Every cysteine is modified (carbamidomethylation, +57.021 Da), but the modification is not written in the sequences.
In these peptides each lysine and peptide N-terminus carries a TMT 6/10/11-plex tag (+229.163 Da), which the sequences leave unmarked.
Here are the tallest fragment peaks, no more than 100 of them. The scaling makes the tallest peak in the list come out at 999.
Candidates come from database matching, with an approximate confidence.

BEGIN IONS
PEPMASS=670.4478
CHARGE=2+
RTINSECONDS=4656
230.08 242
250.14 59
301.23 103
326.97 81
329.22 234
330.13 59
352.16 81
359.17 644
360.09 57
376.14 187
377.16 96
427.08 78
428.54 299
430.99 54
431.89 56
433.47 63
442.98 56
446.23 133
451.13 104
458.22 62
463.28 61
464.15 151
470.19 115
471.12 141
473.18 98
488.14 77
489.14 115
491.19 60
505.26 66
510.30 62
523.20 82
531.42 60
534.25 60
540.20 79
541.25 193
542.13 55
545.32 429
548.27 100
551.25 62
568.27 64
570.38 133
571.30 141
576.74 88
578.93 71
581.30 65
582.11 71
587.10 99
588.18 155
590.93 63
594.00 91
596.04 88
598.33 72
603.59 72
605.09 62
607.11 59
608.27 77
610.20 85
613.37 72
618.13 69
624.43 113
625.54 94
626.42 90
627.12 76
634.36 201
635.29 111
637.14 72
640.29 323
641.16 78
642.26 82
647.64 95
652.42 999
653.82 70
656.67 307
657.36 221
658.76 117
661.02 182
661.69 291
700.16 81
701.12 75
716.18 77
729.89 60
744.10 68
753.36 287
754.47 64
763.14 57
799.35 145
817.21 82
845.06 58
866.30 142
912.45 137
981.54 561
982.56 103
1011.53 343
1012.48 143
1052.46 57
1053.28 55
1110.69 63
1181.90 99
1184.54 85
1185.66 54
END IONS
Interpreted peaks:
329.22 → b_1
359.17 → y_3
360.09 → y_3 M+1
523.20 → b_3-H2O
541.25 → b_3
542.13 → b_3 M+1
587.10 → y_5
640.29 → b_4
641.16 → b_4 M+1
753.36 → b_5
754.47 → b_5 M+1
799.35 → y_7
912.45 → y_8
981.54 → b_7
982.56 → b_7 M+1
1011.53 → y_9
1012.48 → y_9 M+1
1052.46 → b_8
Proposed peptide: VVLVLIDALR
Certainty: 50%
Other possibilities: VVIVLIDALR, probability 50%
The sequence fits with Ile and with Leu.

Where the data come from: This one is from Homo sapiens. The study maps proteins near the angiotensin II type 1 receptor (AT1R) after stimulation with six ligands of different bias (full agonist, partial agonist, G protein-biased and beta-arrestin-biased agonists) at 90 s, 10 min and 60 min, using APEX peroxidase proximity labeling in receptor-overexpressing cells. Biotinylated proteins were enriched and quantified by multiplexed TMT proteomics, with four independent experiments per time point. The sample: material: cells (streptavidin-enriched proximity-labeled proteins); genotype: doxycycline-inducible AT1R-APEX overexpression; extract: biotin-streptavidin enrichment; method: TMT multiplexed labeling, Orbitrap. Proteolytic enzyme: trypsin. Dissociation method: CID. Fragment masses are of low resolution, good to about 0.5 m/z.